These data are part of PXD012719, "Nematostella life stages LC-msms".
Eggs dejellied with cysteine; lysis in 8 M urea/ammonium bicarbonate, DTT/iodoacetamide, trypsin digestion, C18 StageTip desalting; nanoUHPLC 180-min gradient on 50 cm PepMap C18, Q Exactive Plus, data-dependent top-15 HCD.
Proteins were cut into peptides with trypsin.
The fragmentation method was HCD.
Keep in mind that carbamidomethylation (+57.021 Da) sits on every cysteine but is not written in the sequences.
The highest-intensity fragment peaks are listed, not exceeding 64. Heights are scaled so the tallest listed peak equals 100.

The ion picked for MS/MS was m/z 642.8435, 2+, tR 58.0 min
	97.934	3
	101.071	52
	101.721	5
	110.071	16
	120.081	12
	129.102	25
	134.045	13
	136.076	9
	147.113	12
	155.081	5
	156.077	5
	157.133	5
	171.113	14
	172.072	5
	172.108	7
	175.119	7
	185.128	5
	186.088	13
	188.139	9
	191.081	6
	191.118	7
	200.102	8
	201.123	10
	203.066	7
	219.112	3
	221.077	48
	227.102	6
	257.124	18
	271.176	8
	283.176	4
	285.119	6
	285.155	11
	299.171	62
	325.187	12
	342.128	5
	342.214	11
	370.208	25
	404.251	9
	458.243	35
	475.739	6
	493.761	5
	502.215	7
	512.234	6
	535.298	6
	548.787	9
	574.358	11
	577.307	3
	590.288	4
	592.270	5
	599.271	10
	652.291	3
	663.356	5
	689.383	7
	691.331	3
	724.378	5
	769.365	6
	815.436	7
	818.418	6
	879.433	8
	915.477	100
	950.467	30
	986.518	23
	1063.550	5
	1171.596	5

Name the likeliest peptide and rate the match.
LGQAPEDGISAVK
Confidence: very strong, 99%

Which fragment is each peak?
[(101.07, "imm Q"), (129.10, "y1-H2O"), (147.11, "y1"), (171.11, "b2"), (172.11, "int QA-CO"), (186.09, "int GQ"), (200.10, "int QA"), (201.12, "int IS"), (227.10, "int PE"), (257.12, "int GQA"), (271.18, "a3"), (299.17, "b3"), (342.13, "int PED"), (342.21, "a4"), (370.21, "b4"), (404.25, "y4"), (458.24, "y9^2"), (493.76, "y10^2"), (512.23, "int PEDGI"), (548.79, "y11-H2O^2"), (574.36, "y6"), (599.27, "int PEDGIS"), (689.38, "y7"), (818.42, "y8"), (915.48, "y9"), (986.52, "y10"), (1171.60, "y12")]

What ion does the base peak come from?
mz=915.477; ion=y9; description=the last 9 residues (PEDGISAVK), charge 1+

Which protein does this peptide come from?
Mitotic checkpoint protein BUB3 (NEMVEDRAFT_v1g226653, A7RYP7), residues 11 to 23.

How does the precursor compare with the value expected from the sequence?
The m/z calculates to 642.8433, so the error is +0.2 ppm.